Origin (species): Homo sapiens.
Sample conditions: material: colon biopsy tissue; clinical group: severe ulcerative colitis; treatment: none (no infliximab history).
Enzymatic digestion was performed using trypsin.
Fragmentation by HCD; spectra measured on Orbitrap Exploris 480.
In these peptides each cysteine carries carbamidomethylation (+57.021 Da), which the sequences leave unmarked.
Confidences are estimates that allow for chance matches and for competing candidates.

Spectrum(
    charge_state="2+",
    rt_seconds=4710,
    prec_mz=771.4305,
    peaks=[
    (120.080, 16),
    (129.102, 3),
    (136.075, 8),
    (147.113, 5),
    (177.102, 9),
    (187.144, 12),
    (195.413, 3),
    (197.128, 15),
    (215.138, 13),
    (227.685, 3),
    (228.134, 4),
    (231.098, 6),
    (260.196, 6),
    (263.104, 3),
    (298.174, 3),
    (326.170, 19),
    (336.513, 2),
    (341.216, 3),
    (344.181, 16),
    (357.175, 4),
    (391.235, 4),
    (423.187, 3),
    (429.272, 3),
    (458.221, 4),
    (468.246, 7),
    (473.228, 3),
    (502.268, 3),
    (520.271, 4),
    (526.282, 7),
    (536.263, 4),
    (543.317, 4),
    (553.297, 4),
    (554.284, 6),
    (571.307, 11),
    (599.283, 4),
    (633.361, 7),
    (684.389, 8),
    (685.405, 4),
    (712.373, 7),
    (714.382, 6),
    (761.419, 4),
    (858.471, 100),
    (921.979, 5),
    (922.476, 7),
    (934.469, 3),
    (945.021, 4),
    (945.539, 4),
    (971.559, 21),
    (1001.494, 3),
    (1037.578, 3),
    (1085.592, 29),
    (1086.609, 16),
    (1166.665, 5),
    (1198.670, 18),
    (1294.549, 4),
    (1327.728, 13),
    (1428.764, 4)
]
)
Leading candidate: ITELNLPQLEMLK - secure, 99%
PTMs: none
Molecular formula: C69H120N16O21S
Precursor error: -4.5 ppm
Share of listed intensity explained: 72%
Bonds covered: 12 of 12
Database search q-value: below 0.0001
Protein: Prefoldin subunit 5 (PFDN5, Q99471)
Residues: 7-19
Precursor neutral mass: 1540.846 Da
Interpreted peaks: 147.11 = y1, 260.20 = y2, 391.24 = y3, 520.27 = y4, 633.36 = y5, 761.42 = y6, 858.47 = y7, 971.56 = y8, 1085.59 = y9, 1198.67 = y10, 1327.73 = y11, 1428.76 = y12, 215.14 = b2, 344.18 = b3, 571.31 = b5, 684.39 = b6, 129.10 = y1-H2O, 502.27 = y4-H2O, 197.13 = b2-H2O, 326.17 = b3-H2O, 553.30 = b5-H2O, 554.28 = b5-NH3, 187.14 = a2, 228.13 = LN internal, 231.10 = TE internal, 341.22 = LNL internal, 357.18 = ELN internal, 458.22 = TELN internal, 468.25 = PQLE internal, 599.28 = PQLEM internal